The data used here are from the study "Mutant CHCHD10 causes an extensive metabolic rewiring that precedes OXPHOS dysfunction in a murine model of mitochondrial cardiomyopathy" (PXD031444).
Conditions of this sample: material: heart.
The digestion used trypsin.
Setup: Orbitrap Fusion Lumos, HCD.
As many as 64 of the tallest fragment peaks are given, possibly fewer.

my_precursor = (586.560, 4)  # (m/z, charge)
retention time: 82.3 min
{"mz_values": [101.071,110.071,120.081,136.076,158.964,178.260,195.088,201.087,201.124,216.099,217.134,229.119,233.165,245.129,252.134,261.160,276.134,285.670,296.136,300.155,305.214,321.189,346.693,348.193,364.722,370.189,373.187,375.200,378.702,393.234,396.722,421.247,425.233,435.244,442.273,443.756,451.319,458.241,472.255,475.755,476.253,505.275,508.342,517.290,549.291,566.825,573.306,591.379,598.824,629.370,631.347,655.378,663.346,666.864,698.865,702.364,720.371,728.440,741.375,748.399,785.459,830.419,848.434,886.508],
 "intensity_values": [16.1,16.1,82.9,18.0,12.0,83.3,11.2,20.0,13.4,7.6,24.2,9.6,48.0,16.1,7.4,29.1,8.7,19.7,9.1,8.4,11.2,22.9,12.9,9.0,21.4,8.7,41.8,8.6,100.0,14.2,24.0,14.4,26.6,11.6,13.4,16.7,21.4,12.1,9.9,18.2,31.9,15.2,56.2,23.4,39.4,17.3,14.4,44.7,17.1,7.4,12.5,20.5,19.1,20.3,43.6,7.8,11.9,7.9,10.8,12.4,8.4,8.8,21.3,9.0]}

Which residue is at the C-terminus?
Lysine (K)

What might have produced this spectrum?
FLSQPFQVAEVFTGHM[Oxidation]GK[TMTpro], probability 98%

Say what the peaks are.
101.071 → imm Q
110.071 → imm H
120.081 → imm F
195.088 → int. GH
201.087 → int. AE
201.124 → int. LS
216.099 → int. SQ
217.134 → int. PF-28
229.119 → int. EV
233.165 → a2
245.129 → int. PF
261.160 → b2
276.134 → int. FQ
296.136 → int. TGH
300.155 → int. VAE
305.214 → tag ion
348.193 → b3
364.722 → y4-64(2+)
373.187 → int. QPF
375.200 → int. FQV
393.234 → y5-64(2+)
396.722 → y4(2+)
425.233 → y5(2+)
443.756 → y6-64(2+)
451.319 → y1
458.241 → b4-18
472.255 → int. PFQV
475.755 → y6(2+)
476.253 → b4
508.342 → y2
517.290 → y7-64(2+)
549.291 → y7(2+)
566.825 → y8-64(2+)
573.306 → b5
591.379 → y3-64
598.824 → y8(2+)
631.347 → y9-64(2+)
655.378 → y3
663.346 → y9(2+)
666.864 → y10-64(2+)
698.865 → y10(2+)
702.364 → b6-18
720.371 → b6
728.440 → y4-64
748.399 → y11(2+)
785.459 → y5-64
830.419 → b7-18
848.434 → b7
886.508 → y6-64

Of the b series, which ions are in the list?
b2, b3, b4, b5, b6 and b7.

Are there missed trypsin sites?
None present.

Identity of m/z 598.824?
m/z 598.824 corresponds to y8(2+), i.e. the last 8 residues (VFTGHMGK), charge 2+.

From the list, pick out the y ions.
y1, y2, y3, y4, y5, y6, y7, y8, y9, y10 and y11.